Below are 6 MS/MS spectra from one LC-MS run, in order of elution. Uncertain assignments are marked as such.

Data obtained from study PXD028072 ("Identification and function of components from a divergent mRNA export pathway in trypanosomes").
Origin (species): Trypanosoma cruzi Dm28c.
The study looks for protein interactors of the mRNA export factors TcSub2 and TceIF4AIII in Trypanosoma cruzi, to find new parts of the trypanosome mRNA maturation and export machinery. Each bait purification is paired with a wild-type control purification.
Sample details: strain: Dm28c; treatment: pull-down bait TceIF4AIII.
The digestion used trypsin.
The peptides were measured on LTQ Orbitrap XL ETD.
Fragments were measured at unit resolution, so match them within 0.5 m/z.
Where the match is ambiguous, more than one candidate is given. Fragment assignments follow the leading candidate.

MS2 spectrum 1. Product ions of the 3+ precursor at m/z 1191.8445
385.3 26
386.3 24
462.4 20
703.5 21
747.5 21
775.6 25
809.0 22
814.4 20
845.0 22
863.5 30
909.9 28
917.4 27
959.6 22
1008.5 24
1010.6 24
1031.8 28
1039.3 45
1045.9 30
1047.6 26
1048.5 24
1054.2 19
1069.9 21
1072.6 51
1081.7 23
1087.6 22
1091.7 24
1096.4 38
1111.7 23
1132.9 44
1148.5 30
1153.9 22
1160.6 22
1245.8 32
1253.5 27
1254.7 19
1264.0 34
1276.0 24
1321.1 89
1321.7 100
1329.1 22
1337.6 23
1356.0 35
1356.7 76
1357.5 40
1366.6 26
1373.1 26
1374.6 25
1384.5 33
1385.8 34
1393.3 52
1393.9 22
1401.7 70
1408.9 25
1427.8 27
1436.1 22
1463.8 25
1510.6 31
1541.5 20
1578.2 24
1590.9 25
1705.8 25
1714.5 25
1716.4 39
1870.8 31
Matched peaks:
m/z 703.5: y6
m/z 959.6: y8 +QQ
m/z 1087.6: y9 +Q
m/z 1401.7: y12 +GEQ
m/z 809.0: y14++ +SQ
m/z 909.9: y16++ +DS
m/z 1045.9: y19++ +GNT
m/z 1132.9: y21++ +SS
m/z 1264.0: y24++ +SSS
m/z 1356.0: y26++ +AN
m/z 1590.9: y31++
m/z 863.5: b8
m/z 1870.8: b19
m/z 1436.1: b28++
m/z 1714.5: b33++
m/z 385.3: y3-H2O
m/z 814.4: y7-NH3
m/z 1008.5: y18-H2O++
m/z 917.4: b9-NH3
Candidates, best first:
#1 TEYQQAAAANSSSSSGNTDSSQGEQQQQGDQQKQ | high, 90%
Molecular formula: C138H217N47O65
Precursor error: -0.1 ppm
Residues the ladder does not order: T1-Y3, Q4-A8, A9-N10, G16-T18, S21-Q22, G23-Q25, G29-K33

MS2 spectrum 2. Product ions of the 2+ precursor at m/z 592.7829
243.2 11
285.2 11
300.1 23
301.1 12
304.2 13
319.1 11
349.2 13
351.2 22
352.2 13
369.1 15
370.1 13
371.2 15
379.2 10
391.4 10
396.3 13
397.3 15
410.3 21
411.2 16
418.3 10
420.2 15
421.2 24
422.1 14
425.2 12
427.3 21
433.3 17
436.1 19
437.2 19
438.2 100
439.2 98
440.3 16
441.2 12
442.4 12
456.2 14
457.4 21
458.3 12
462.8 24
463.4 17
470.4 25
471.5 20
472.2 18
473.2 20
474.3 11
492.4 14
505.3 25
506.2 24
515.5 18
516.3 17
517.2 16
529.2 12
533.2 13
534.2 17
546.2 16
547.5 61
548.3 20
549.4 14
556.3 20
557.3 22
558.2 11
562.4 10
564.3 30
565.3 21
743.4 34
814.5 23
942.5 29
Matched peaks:
m/z 304.2: y2 +ER
m/z 433.3: y3 +E
m/z 743.4: y5 +YF
m/z 814.5: y6 +A
m/z 942.5: y7 +Q
m/z 243.2: b2 +LE
m/z 371.2: b3 +Q
m/z 425.2: b4-NH3
Candidates, best first:
#1 LEQAYFEER | moderate, 70%
#2 other | very low, 30%

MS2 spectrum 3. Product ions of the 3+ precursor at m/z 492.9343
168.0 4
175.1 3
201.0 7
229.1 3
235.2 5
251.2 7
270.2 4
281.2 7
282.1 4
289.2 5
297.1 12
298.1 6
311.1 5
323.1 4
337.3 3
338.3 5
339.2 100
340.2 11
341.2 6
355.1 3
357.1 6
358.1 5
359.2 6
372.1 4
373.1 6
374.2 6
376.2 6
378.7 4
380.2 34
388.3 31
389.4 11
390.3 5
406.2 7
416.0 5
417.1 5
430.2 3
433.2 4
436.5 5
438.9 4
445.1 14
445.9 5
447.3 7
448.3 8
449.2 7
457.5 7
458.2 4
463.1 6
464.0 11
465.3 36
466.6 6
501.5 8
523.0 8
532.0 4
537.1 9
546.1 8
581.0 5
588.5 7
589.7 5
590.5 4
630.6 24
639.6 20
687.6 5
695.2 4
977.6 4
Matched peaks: -
Candidates, best first: no peptide assigned

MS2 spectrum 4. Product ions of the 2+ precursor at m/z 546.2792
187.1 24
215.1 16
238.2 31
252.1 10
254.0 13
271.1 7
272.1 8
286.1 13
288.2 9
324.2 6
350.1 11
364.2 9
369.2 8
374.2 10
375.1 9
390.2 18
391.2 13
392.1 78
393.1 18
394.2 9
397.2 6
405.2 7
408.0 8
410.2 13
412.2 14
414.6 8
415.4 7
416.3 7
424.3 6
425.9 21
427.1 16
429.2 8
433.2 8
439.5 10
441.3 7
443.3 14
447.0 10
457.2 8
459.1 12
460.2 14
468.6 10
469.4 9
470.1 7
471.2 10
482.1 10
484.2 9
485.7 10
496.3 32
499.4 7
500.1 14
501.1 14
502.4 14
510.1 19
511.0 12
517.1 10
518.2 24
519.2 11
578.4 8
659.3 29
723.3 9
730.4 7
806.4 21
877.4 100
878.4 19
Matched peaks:
m/z 496.3: y4
m/z 659.3: y5 +Y
m/z 806.4: y6 +F
m/z 877.4: y7 +A
m/z 215.1: b2 +TI
m/z 286.1: b3 +A
m/z 433.2: b4 +F
m/z 415.4: b4-H2O
m/z 578.4: b5-H2O
m/z 187.1: a2
m/z 405.2: a4
m/z 878.4: y7 iso1
Candidates, best first:
#1 TIAFYGYTR | high, 90%
Molecular formula: C52H74N12O14
Precursor error: -0.8 ppm
Taxon: Trypanosoma cruzi
Residues the ladder does not order: T1-I2, G6-R9

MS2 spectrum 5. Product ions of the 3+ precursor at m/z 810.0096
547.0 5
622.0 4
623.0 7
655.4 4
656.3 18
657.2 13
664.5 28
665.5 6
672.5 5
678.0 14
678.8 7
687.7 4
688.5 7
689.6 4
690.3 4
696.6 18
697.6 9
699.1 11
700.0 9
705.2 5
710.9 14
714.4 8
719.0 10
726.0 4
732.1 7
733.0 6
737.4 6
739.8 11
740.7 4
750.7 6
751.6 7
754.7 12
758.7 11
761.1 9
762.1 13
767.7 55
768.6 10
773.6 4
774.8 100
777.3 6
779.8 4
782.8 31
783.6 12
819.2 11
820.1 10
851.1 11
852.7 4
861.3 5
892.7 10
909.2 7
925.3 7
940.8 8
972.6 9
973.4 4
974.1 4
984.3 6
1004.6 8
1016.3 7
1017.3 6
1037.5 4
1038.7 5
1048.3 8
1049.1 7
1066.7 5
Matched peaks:
m/z 819.2: y6
m/z 782.8: y13++
m/z 851.1: y14++ +H
m/z 1004.6: y16++ +C(+57.02)M(+15.99)
m/z 699.1: y17+++ +S
m/z 761.1: y19+++ +SV
m/z 1037.5: b9
m/z 940.8: b16++
Candidates, best first:
#1 FSVSC(+57.02)M(+15.99)HGDM(+15.99)PQAERDEIMR | moderate, 80%
#2 FSVSC(+57.02)M(+15.99)HGDMPQAERDEIM(+15.99)R | very low, 5%
The peaks do not settle the modification site.
Taxon: Trypanosoma cruzi

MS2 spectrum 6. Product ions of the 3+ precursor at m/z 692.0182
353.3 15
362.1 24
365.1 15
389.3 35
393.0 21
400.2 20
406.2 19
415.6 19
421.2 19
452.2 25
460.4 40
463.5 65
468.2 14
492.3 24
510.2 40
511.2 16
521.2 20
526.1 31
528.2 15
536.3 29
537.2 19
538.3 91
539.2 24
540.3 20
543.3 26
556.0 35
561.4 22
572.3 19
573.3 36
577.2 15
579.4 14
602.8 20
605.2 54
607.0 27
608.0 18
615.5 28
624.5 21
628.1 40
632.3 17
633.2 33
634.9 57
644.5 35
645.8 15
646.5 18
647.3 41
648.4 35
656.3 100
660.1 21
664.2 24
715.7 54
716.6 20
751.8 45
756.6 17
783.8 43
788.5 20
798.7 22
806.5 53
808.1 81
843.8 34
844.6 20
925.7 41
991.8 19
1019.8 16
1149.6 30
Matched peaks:
m/z 389.3: y3 +ITR
m/z 460.4: y4 +A
m/z 644.5: y6 +AL
m/z 925.7: y9 +PLA
m/z 463.5: y9++
m/z 634.9: y12++ +PDM
m/z 806.5: b8
m/z 510.2: b10++ +PD
m/z 1149.6: b11 +M
m/z 751.8: b15++
m/z 808.1: b16++ +L
m/z 843.8: b17++ +A
m/z 400.2: b4-H2O
m/z 788.5: b8-H2O
m/z 715.7: y7 or b14++
Candidates, best first:
#1 VGTC(+57.02)GSPFPDMPLAALAITR | high, 90%
Molecular formula: C91H148N24O27S2
Precursor error: -2.9 ppm
Taxon: Trypanosoma cruzi
Residues the ladder does not order: V1-F8, P9-D10, P12-A14, I18-R20